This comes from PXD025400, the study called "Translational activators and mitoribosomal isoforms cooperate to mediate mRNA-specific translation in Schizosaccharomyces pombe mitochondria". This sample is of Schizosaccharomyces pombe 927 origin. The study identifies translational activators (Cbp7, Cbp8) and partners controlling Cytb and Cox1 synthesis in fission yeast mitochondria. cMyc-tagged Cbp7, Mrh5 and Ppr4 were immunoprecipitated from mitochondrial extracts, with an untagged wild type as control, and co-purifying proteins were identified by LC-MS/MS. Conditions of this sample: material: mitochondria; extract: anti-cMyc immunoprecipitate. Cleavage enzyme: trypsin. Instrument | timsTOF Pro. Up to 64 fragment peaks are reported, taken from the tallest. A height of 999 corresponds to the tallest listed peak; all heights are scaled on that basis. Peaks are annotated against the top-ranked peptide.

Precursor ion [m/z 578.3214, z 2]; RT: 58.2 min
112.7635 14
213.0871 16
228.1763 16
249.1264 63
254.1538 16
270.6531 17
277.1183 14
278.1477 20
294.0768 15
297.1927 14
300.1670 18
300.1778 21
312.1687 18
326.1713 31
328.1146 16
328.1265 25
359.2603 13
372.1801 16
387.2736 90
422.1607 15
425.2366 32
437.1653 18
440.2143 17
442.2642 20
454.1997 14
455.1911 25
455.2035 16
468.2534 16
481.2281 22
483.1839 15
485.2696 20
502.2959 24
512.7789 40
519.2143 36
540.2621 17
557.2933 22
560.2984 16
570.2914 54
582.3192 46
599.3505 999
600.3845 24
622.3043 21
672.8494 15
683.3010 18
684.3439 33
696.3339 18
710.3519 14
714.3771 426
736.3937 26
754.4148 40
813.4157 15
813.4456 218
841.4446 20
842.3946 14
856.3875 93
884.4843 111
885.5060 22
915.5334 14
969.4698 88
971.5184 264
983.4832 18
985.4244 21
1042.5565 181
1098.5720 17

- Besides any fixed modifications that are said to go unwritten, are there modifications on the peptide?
  None.

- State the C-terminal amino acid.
  Residue: arginine (R).

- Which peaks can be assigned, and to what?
  internal DP = 213.0871; b3-H2O = 254.1538; y5^2+ = 300.1778; internal PDL = 326.1713; internal DPD = 328.1146; y3 = 387.2736; internal PDLV = 425.2366; b5 = 442.2642; y4-NH3 = 485.2696; y4 = 502.2959; y10-H2O^2+ = 512.7789; b6 = 557.2933; y5-NH3 = 582.3192; y5 = 599.3505; y6 = 714.3771; y7 = 813.4456; y8 = 884.4843; y9 = 971.5184; y10 = 1042.5565

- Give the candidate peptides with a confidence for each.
  IASAVDPDLVR
Certainty: very strong